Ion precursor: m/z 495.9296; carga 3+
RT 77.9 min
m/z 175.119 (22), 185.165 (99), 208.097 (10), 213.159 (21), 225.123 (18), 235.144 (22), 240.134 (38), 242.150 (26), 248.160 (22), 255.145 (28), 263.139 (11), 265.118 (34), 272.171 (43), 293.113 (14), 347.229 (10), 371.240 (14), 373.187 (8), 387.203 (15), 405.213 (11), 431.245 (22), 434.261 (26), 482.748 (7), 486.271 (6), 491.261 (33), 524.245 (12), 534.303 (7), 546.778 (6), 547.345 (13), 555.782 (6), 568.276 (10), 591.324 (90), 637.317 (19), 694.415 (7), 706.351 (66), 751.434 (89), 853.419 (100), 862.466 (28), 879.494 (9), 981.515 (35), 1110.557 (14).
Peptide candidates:
* IVYEKFDGYVPR (prob. 0.99)
Modified residues: none
Chemical formula: C71H104N16O19
Precursor error: +0.4 ppm
Backbone bonds with an ion: 10 of 11
Protein: Oligopeptide ABC transporter, periplasmic oligopeptide-binding protein (SPO1210, Q5LU48)
Protein's organism: Ruegeria pomeroyi
Neutral mass: 1484.767 Da
Residues the ladder does not order: I1-V2
Peak assignments: y1 = 175.119, y2 = 272.171, y3 = 371.240, y4 = 534.303, y5 = 591.324, y6 = 706.351, y7 = 853.419, y8 = 981.515, y8 2+ = 491.261, y9 = 1110.557, y9 2+ = 555.782, y10 2+ = 637.317, b2 = 213.159, y2-NH3 = 255.145, y8-NH3 2+ = 482.748, y9-H2O 2+ = 546.778, a2 = 185.165, int. VY-CO = 235.144, int. VY = 263.139, int. YE-CO = 265.118, int. YE = 293.113, int. EKF-H2O = 387.203, int. EKF = 405.213, int. YEKF = 568.276
Likely also present: LQGFLSVTK, charge 2, m/z 496.79; its peaks: b2 = 242.150, y2 = 248.160, y3 = 347.229, y4 = 434.261, y5 = 547.345, y6 = 694.415, y7 = 751.434, y8 = 879.494

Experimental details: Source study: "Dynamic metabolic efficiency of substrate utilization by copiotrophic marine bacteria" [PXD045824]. Species listed for the study: Alteromonas macleodii and Ruegeria pomeroyi DSS-3. For digestion, trypsin was used. What were the spectra measured on? Orbitrap Fusion.